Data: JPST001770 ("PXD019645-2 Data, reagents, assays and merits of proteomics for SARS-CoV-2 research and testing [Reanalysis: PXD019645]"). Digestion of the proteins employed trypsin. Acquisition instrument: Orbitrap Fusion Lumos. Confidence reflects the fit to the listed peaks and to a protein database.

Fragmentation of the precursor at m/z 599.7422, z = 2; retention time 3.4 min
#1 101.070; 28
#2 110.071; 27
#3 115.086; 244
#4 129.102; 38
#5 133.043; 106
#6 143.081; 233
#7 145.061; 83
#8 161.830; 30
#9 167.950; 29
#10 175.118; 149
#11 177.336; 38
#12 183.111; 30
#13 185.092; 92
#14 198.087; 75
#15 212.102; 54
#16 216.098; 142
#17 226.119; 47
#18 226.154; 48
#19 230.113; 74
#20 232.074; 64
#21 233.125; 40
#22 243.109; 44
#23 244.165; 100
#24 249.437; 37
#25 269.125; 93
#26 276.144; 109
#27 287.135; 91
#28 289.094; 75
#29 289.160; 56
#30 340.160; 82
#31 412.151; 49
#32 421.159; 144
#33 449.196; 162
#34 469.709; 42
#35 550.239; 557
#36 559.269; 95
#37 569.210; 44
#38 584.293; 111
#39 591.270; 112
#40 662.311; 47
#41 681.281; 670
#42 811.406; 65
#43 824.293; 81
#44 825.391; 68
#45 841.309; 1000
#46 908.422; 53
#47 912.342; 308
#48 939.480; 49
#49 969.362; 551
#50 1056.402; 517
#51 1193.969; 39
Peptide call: AASGAC(cam)MTC(cam)NR
Posterior probability: 99%
Mods: carbamidomethylation on C6 and carbamidomethylation on C9
Chemical formula: C43H75N17O17S3
Precursor mass error: +0.8 ppm
Order taken from the database: none
Annotated peaks:
#1 101.070; 28 "none"
#2 110.071; 27 "none"
#3 115.086; 244 "a2"
#4 129.102; 38 "none"
#5 133.043; 106 "Imm-C(cam)"
#6 143.081; 233 "b2"
#7 145.061; 83 "int SG"
#8 161.830; 30 "none"
#9 167.950; 29 "none"
#10 175.118; 149 "y1"
#11 177.336; 38 "none"
#12 183.111; 30 "none"
#13 185.092; 92 "none"
#14 198.087; 75 "int ASG-H2O"
#15 212.102; 54 "b3-H2O"
#16 216.098; 142 "int ASG"
#17 226.119; 47 "none"
#18 226.154; 48 "none"
#19 230.113; 74 "b3"
#20 232.074; 64 "int AC(cam)"
#21 233.125; 40 "none"
#22 243.109; 44 "none"
#23 244.165; 100 "none"
#24 249.437; 37 "none"
#25 269.125; 93 "b4-H2O"
#26 276.144; 109 "none"
#27 287.135; 91 "b4"
#28 289.094; 75 "int GAC(cam)"
#29 289.160; 56 "y2"
#30 340.160; 82 "b5-H2O"
#31 412.151; 49 "y6-H2O(2+)"
#32 421.159; 144 "y6(2+)"
#33 449.196; 162 "y3"
#34 469.709; 42 "none"
#35 550.239; 557 "y4"
#36 559.269; 95 "none"
#37 569.210; 44 "none"
#38 584.293; 111 "none"
#39 591.270; 112 "none"
#40 662.311; 47 "none"
#41 681.281; 670 "y5"
#42 811.406; 65 "none"
#43 824.293; 81 "y6-NH3"
#44 825.391; 68 "none"
#45 841.309; 1000 "y6"
#46 908.422; 53 "none"
#47 912.342; 308 "y7"
#48 939.480; 49 "none"
#49 969.362; 551 "y8"
#50 1056.402; 517 "y9"
#51 1193.969; 39 "none"